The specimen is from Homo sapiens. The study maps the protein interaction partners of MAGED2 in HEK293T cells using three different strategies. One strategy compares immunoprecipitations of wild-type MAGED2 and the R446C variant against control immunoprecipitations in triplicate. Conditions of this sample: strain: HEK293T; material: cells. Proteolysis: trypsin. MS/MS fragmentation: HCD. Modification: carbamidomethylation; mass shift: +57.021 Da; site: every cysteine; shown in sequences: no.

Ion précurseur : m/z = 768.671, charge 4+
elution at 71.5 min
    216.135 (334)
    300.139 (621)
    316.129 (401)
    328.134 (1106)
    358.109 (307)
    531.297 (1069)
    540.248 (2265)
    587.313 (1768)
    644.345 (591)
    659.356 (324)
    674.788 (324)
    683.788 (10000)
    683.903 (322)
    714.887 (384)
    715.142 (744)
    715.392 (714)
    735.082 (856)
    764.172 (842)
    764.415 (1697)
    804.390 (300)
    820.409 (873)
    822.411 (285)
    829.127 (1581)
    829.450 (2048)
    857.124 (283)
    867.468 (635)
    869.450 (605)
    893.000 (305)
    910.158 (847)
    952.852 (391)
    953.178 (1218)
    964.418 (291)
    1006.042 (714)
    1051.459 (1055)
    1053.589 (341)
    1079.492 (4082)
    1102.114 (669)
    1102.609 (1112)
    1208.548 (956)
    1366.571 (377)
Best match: SKKQDPNAPPQNRIPLPELKDSDKLDK (90%)
Modifications: none
Elemental formula: C133H223N39O44
Theoretical neutral mass: 3070.6411 Da
Explained intensity: 43%
Species: Homo sapiens
Measured neutral mass: 3070.655 Da
Order taken from the database: S1-K2, P6-A8, P10-L16, P17-E18, L19-K20, D21-D23, K24-K27
What each peak is: 820.409 = y7 | 531.297 = y9(2+) +LK | 644.345 = y11(2+) +PE | 1053.589 = y18(2+) | 1102.114 = y19(2+) +P | 735.082 = y19(3+) | 829.127 = y22(3+) +PNA | 867.468 = y23(3+) +D | 910.158 = y24(3+) +Q | 952.852 = y25(3+) +K | 714.887 = y25(4+) | 216.135 = b2 +SK | 587.313 = b5 +KQD | 869.450 = b8 +PNA | 893.000 = b16(2+) | 1006.042 = b18(2+) +PE | 857.124 = b23(3+) | 764.172 = precursor-H2O(4+) | 764.415 = precursor-NH3(4+) | 715.142 = y25(4+) 13C | 715.392 = y25(4+) 13C2 | 953.178 = y25(3+) 13C | 1102.609 = y19(2+) 13C